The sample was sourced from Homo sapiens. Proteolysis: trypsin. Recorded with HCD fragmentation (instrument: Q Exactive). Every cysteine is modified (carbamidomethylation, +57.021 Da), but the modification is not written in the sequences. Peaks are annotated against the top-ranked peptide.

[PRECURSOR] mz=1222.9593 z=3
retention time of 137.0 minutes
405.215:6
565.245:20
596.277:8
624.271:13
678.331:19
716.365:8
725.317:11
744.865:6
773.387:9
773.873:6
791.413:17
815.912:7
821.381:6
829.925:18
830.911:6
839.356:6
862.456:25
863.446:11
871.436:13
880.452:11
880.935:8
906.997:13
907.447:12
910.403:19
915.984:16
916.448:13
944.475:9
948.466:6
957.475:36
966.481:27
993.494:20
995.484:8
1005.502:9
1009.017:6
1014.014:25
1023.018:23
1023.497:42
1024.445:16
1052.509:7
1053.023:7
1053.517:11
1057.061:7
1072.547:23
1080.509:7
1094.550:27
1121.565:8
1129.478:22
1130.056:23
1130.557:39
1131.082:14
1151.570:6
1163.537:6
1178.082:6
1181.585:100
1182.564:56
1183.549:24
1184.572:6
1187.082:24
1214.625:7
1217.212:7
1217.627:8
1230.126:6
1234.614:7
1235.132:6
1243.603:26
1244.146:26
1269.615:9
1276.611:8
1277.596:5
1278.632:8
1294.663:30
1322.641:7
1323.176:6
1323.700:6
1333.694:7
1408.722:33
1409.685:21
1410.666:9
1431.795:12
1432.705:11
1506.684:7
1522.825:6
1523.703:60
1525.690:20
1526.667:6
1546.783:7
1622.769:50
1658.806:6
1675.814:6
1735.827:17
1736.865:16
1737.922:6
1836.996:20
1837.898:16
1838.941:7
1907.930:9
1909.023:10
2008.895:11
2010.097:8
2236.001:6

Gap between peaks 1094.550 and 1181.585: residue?
The gap comes to 87.035. The residue that fits is serine (S), residue mass 87.032.

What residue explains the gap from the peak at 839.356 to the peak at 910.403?
The gap comes to 71.047. The residue that fits is alanine (A), residue mass 71.037.

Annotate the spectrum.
{"y3": 405.215, "y4": 565.245, "a5": 596.277, "b5": 624.271, "y5": 678.331, "b13^2": 716.365, "b6": 725.317, "b14^2": 744.865, "y6-H2O": 773.387, "y6": 791.413, "b16^2": 829.925, "b7": 839.356, "y7": 862.456, "b17-H2O^2": 871.436, "b17^2": 880.452, "b18-NH3^2": 907.447, "b8": 910.403, "b19-H2O^2": 957.475, "b19^2": 966.481, "y8": 993.494, "a9": 995.484, "b20-H2O^2": 1014.014, "b20^2": 1023.018, "b9": 1023.497, "a10": 1052.509, "y19-NH3^2": 1053.023, "y19-NH3^2 M+1": 1053.517, "b21^2": 1072.547, "b10": 1080.509, "y9": 1094.550, "b22-NH3^2": 1121.565, "b22^2": 1130.056, "b22^2 M+1": 1130.557, "b11-H2O": 1163.537, "b23-H2O^2": 1178.082, "y10": 1181.585, "b23^2": 1187.082, "b24-H2O^2": 1234.614, "b24-NH3^2": 1235.132, "b12-H2O": 1276.611, "b12-NH3": 1277.596, "b25-NH3^2": 1278.632, "y11": 1294.663, "y12": 1408.722, "y13-NH3": 1506.684, "y13": 1523.703, "y14": 1622.769, "b16": 1658.806, "y17": 1907.930}

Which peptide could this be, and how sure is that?
VEEEHTNAIGTLHGGLTATLVDNISTMALLCTER
Estimated probability: 0.99